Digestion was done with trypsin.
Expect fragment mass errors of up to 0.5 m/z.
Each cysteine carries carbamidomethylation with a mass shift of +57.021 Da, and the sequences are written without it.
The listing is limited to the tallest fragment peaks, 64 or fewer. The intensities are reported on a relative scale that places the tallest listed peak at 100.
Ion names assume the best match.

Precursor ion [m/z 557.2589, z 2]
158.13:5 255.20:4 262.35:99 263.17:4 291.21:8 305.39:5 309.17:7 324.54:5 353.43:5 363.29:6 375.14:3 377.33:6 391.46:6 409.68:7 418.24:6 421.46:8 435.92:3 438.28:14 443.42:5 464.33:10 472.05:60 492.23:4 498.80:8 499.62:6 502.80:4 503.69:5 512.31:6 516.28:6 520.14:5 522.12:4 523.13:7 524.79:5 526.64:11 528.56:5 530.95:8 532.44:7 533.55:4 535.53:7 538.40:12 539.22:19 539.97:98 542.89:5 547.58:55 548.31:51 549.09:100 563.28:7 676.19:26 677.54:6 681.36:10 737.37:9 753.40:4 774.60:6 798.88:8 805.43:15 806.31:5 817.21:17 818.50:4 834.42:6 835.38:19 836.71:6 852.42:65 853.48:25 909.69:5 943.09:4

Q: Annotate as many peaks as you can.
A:
y2 +SR 262.35
y3 +D 377.33
y4 +W 563.28
y5 +L 676.19
y6 +E 805.43
y7++ +H 472.05
b3 +GNH 309.17
b4 +E 438.28
b6 +LW 737.37
b7 +D 852.42
y1-NH3 158.13
b3-H2O 291.21
b7-H2O 834.42
b7-NH3 835.38
p-H2O++ 548.31
p-NH3++ 549.09
y6 13C 806.31
b7 13C 853.48

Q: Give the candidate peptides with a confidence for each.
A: GNHELWDSR
Confidence in the match: 0.99

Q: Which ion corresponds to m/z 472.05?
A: The peak at m/z 472.05 is y7++: the last 7 residues (HELWDSR), charge 2+.